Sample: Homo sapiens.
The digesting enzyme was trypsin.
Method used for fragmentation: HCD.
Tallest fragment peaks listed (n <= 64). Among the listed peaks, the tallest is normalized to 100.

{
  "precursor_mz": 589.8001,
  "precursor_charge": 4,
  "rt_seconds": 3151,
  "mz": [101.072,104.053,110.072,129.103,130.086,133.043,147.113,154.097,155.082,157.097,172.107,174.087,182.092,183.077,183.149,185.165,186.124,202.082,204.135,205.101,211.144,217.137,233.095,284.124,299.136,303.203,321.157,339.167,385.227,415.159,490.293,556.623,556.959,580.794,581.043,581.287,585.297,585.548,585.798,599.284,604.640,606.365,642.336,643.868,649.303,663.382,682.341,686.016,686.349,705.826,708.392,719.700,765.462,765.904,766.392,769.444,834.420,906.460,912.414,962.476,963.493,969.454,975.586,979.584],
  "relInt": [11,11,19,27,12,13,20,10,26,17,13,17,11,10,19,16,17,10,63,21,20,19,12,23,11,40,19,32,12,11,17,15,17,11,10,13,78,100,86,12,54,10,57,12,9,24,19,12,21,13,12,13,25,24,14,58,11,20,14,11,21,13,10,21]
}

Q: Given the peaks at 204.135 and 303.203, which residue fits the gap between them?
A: The gap equals 99.068 and corresponds to valine (V), which has a residue mass of 99.068.

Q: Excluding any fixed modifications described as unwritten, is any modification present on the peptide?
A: Affirmative: carbamidomethylation on C17.

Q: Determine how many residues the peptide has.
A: Peptide length = 22 residues.

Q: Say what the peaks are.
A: a1 = 101.07 | Imm-M = 104.05 | Imm-H = 110.07 | y1-H2O = 129.10 | y1-NH3 = 130.09 | Imm-C(cam) = 133.04 | y1 = 147.11 | internal VG = 157.10 | a2 = 172.11 | b2-H2O = 182.09 | b2-NH3 = 183.08 | y2-H2O = 186.12 | y2 = 204.14 | internal TM-CO = 205.10 | internal TM = 233.10 | b3-NH3 = 284.12 | y3 = 303.20 | y15+++ = 556.62 | y15+++ isotope = 556.96 | parent-H2O++++ = 585.30 | parent-NH3++++ = 585.55 | parent-NH3++++ isotope = 585.80 | y17+++ = 604.64 | y18+++ = 642.34 | y12++ = 643.87 | y19+++ = 686.02 | y19+++ isotope = 686.35 | y13++ = 708.39 | y20+++ = 719.70 | y14++ = 765.90 | y17++ = 906.46 | b17-H2O++ = 912.41 | b18-NH3++ = 969.45

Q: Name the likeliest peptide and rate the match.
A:
* QATMLGSHDELRSPSAC[+57.0215]LVVGK - 99%

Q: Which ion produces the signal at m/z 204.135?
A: Identity of m/z 204.135: y2 - the last 2 residues (GK), charge 1+.

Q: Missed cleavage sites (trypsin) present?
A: After R12; 1 in total.

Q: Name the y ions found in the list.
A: y1, y2, y3, y12, y13, y14, y15, y17, y18, y19 and y20.